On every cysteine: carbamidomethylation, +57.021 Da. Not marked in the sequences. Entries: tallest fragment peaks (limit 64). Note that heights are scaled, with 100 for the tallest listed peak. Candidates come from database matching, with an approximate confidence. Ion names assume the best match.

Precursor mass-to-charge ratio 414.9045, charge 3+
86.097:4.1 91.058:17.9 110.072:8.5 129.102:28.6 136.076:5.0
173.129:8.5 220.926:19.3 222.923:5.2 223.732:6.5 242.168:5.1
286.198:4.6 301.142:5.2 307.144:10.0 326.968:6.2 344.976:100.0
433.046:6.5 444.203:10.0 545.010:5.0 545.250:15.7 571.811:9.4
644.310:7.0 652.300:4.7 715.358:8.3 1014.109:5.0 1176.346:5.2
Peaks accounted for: {"307.144": "y2", "444.203": "y3", "545.250": "y4", "715.358": "y6", "129.102": "b2^2+", "110.072": "Imm-H"}
Match: KKTAVAVTHCK - 99%
Modified residues: only the fixed ones
Elemental formula: C53H95N17O15S
Calculated mass: 1241.6914 Da
Intensity explained: 26%
Cleavages seen: 5 of 10
Precursor neutral mass: 1241.692 Da

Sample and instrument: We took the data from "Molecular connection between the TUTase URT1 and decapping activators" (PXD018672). Sample: Arabidopsis thaliana. Proteolysis was carried out with trypsin.